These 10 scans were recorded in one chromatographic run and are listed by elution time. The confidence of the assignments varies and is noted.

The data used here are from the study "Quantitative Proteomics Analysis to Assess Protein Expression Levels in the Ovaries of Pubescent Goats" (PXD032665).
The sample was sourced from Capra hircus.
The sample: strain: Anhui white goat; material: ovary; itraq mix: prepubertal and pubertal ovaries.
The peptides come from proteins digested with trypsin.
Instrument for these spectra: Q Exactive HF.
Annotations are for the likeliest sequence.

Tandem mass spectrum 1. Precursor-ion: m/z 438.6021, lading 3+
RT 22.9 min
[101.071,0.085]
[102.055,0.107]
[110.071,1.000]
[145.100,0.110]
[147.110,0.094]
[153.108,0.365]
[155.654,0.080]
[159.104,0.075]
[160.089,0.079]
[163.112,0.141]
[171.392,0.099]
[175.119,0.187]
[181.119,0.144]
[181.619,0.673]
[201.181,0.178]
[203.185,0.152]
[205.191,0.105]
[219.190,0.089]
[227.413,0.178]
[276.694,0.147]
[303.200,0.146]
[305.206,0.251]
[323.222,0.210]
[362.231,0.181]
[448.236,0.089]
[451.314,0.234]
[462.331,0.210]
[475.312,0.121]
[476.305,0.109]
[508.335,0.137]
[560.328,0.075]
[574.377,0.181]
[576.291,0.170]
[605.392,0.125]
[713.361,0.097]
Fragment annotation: nothing assigned
Putative IDs: unknown

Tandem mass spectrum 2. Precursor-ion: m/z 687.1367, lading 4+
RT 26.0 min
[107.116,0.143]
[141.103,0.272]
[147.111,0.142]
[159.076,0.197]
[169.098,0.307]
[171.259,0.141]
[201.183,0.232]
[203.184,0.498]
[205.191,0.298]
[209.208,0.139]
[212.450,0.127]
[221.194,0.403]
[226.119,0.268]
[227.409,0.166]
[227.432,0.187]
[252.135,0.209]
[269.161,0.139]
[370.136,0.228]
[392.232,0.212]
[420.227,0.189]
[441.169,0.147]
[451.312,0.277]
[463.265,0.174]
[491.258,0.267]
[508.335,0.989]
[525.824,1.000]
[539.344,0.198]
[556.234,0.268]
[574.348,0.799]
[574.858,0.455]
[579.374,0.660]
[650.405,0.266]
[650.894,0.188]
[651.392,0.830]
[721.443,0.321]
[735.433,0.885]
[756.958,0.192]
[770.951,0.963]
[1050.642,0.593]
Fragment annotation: 159.076 = int GT, 451.312 = y(1), 491.258 = int PPGPAA, 508.335 = y(2), 525.824 = b(4)++, 574.348 = b(5)++, 579.374 = y(3), 650.405 = y(4), 651.392 = b(7)++, 735.433 = b(9)++, 770.951 = b(10)++, 1050.642 = b(4)
Putative IDs:
1) (itraq8)-AK(itraq8)QNPPGPAAPAGGTGDAAGK(itraq8)	probable, 90%

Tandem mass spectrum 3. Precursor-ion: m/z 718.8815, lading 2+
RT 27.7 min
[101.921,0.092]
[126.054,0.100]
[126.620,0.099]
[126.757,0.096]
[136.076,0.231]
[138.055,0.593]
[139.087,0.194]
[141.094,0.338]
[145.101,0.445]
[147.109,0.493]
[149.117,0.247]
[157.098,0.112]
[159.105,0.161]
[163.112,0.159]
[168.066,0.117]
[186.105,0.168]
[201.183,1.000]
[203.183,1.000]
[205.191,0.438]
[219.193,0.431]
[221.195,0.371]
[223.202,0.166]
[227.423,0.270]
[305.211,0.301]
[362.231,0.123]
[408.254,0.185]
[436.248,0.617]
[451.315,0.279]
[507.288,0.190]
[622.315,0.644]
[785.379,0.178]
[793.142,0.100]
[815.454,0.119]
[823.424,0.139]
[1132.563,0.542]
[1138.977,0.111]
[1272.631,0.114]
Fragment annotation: 136.076 = immonium Y, 305.211 = whole tag, 408.254 = a(1), 436.248 = b(1), 451.315 = y(1), 507.288 = b(2), 622.315 = b(3), 785.379 = b(4), 815.454 = y(4)
Putative IDs:
1) (itraq8)-MADYSNK(itraq8)	likely, 75%

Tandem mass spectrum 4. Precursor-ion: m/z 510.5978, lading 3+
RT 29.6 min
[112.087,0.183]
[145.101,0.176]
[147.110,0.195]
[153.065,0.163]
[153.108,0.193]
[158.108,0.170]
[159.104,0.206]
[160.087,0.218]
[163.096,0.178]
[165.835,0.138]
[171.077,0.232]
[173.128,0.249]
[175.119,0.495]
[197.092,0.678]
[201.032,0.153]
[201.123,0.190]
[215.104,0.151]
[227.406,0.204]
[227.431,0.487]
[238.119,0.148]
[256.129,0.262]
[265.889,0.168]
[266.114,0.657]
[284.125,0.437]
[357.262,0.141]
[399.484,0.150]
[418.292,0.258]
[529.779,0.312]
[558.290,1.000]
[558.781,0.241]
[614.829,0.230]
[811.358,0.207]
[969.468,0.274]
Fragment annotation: nothing assigned
Putative IDs: not identified

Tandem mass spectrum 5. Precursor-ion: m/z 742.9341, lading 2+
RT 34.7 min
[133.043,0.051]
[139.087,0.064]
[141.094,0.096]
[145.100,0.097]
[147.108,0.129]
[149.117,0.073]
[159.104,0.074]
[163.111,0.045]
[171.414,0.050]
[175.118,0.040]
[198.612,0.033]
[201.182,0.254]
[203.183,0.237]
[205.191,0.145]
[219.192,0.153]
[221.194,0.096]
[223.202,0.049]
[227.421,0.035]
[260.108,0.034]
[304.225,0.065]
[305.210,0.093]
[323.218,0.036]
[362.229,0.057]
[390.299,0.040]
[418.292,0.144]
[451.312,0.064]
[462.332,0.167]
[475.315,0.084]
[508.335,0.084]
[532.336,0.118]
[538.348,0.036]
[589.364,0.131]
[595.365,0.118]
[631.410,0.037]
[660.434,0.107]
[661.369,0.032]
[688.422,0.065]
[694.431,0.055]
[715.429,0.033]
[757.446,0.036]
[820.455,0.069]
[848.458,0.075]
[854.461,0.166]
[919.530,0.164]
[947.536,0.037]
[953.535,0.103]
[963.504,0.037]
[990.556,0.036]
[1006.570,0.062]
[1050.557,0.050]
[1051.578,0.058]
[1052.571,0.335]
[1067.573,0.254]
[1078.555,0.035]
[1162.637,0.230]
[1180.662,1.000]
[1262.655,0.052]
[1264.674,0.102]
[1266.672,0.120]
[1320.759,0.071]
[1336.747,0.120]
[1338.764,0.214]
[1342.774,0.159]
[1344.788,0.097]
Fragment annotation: 305.210 = whole tag, 390.299 = a(1), 418.292 = b(1), 451.312 = y(1), 475.315 = b(2), 538.348 = y(2), 589.364 = b(3), 820.455 = a(5), 848.458 = b(5), 919.530 = a(6), 947.536 = b(6), 1050.557 = y(7)-NH3, 1067.573 = y(7)
Putative IDs:
1) (itraq8)-IGNQMVSK(itraq8)	likely, 80%

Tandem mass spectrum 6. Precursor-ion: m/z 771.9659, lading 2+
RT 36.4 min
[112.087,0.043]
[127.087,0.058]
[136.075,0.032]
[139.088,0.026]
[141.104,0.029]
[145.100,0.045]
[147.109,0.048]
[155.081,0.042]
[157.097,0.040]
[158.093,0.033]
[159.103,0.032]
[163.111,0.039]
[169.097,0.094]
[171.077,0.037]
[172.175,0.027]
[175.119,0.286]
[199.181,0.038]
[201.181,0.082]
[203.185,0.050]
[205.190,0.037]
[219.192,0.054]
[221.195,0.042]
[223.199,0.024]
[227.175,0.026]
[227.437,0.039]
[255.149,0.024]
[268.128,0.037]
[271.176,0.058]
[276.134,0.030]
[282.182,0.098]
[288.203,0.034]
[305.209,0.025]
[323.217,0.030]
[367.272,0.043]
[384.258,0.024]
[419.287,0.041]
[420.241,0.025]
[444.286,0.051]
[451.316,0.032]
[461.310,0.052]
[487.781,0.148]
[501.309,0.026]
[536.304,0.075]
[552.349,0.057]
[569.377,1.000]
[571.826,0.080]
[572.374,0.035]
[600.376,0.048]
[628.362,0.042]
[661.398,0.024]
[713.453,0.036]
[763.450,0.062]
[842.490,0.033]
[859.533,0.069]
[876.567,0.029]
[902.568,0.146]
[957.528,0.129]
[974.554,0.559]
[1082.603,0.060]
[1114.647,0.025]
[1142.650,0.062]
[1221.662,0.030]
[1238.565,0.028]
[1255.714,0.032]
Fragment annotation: 112.087 = immonium R-NH3, 141.104 = int PA-CO, 157.097 = int GV, 158.093 = y(1)-NH3, 169.097 = int PA, 175.119 = y(1), 199.181 = int LI-CO, 227.175 = int LI, 271.176 = y(2)-NH3, 282.182 = int PAL, 288.203 = y(2), 384.258 = y(3)-NH3, 461.310 = b(1), 487.781 = b(6)++, 501.309 = b(2)-NH3, 536.304 = b(7)++, 552.349 = y(5)-NH3, 569.377 = y(5), 571.826 = b(8)++, 600.376 = b(3)-NH3, 628.362 = b(9)++, 713.453 = b(4)-NH3, 763.450 = precursor-NH3++, 842.490 = b(5)-NH3, 859.533 = b(5), 957.528 = b(6)-NH3, 974.554 = b(6), 1082.603 = y(10), 1114.647 = a(8), 1142.650 = b(8), 1255.714 = b(9)
Putative IDs:
1) (itraq8)-RGVIEDPALIR	probable, 95%

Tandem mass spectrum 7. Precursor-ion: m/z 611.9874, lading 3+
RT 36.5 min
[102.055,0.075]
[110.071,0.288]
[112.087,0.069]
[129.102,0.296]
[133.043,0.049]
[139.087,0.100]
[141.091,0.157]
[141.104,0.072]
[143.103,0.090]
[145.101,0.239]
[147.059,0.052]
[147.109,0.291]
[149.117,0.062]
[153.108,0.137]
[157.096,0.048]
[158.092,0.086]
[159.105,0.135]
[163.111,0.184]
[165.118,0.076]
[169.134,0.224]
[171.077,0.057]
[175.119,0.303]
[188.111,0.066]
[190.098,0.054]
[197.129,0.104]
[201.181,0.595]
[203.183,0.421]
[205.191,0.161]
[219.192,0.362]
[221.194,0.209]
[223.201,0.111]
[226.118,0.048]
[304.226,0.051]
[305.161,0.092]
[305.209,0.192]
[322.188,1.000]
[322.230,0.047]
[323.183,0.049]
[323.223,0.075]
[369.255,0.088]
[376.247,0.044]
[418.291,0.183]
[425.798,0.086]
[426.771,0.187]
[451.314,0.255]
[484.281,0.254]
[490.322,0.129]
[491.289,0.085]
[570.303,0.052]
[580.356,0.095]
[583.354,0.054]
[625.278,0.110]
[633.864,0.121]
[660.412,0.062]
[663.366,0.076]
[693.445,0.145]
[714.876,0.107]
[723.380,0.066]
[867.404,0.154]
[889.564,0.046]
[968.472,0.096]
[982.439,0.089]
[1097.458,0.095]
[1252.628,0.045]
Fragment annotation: 102.055 = immonium E, 112.087 = immonium R-NH3, 158.092 = y(1)-NH3, 175.119 = y(1), 305.161 = y(2)-NH3, 322.188 = y(2), 369.255 = b(1)++, 426.771 = b(2)++, 484.281 = b(3)++, 625.278 = y(5), 633.864 = b(6)++, 867.404 = y(7), 982.439 = y(8), 1097.458 = y(9)
Putative IDs:
1) (itraq8)-K(itraq8)DDLEGMDFR	probable, 90%

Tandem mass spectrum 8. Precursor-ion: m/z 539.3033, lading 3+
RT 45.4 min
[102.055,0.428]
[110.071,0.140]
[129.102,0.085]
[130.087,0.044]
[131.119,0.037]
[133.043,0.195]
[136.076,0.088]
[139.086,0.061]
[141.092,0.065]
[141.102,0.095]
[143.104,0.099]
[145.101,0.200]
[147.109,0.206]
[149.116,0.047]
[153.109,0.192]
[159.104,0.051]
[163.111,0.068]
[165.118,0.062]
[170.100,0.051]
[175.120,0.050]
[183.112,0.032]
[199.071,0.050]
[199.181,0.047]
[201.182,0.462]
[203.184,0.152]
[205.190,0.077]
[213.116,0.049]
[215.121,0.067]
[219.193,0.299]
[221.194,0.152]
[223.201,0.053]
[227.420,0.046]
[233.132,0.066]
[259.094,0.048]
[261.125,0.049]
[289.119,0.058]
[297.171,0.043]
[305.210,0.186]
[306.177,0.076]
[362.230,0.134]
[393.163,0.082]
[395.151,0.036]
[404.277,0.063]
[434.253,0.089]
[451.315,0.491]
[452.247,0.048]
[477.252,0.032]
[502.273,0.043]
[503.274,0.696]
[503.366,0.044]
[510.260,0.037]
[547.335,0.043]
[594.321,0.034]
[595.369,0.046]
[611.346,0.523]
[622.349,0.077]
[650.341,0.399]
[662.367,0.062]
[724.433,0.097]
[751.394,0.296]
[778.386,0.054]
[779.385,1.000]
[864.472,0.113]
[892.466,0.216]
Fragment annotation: 102.055 = immonium E, 133.043 = immonium C(cam), 305.210 = whole tag, 306.177 = y(2)++, 451.315 = y(1), 594.321 = y(2)-NH3, 611.346 = y(2), 622.349 = a(3), 650.341 = b(3), 724.433 = y(3), 864.472 = a(5), 892.466 = b(5)
Putative IDs:
1) (itraq8)-MDVLELC(cam)K(itraq8)	unlikely, 35%

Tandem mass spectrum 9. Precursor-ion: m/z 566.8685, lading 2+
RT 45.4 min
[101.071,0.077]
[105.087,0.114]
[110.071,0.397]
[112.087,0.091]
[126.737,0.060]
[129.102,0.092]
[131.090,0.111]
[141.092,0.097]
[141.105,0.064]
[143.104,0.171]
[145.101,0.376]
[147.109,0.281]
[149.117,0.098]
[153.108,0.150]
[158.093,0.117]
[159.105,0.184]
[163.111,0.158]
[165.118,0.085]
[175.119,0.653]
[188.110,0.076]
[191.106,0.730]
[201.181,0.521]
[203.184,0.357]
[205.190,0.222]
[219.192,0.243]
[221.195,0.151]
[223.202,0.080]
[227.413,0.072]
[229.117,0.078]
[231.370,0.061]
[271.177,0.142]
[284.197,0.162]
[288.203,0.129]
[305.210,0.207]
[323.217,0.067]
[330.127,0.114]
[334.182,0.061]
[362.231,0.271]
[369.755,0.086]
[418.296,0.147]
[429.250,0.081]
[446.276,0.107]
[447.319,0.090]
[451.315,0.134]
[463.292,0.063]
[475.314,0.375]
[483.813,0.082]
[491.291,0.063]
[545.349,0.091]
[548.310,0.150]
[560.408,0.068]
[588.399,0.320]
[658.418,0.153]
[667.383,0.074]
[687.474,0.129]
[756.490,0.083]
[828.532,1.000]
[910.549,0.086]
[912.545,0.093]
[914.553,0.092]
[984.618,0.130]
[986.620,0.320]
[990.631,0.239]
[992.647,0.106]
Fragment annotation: 112.087 = immonium R-NH3, 158.093 = y(1)-NH3, 175.119 = y(1), 271.177 = y(2)-NH3, 288.203 = y(2), 362.231 = b(1), 429.250 = y(4)-NH3, 446.276 = y(4), 447.319 = a(2), 475.314 = b(2), 545.349 = y(5), 560.408 = a(3), 588.399 = b(3), 658.418 = y(6), 687.474 = b(4), 756.490 = b(5)-H2O
Putative IDs:
1) (itraq8)-GLLVSALR	probable, 85%

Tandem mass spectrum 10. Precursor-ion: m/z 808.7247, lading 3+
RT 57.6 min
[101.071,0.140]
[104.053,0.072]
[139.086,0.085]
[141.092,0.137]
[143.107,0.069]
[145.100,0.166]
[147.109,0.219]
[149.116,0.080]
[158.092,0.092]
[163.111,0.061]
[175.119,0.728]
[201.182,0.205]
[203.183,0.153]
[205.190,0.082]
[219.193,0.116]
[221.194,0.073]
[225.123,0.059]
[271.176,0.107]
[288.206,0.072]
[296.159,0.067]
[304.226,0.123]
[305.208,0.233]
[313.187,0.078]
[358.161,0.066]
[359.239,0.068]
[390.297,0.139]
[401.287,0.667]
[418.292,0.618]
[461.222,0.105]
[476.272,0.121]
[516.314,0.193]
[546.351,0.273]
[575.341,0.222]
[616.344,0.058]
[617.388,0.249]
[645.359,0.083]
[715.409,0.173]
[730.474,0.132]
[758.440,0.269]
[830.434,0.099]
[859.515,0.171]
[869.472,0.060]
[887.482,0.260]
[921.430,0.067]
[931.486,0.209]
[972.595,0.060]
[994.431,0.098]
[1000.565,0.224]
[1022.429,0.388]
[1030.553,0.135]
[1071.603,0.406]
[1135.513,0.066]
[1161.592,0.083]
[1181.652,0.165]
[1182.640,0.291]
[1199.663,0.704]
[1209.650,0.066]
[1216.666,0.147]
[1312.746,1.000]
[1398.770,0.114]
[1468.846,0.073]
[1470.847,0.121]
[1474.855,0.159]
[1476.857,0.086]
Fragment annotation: nothing assigned
Putative IDs: none found
Seems to contain ions of: (itraq8)-IQAIELEDLLR (2+), giving 175.119 = y(1), 401.287 = y(3), 516.314 = y(4), 617.388 = b(3), 645.359 = y(5), 730.474 = b(4), 758.440 = y(6), 859.515 = b(5), 887.482 = y(7), 1000.565 = y(8), 1071.603 = y(9), 1199.663 = y(10), 1216.666 = b(8)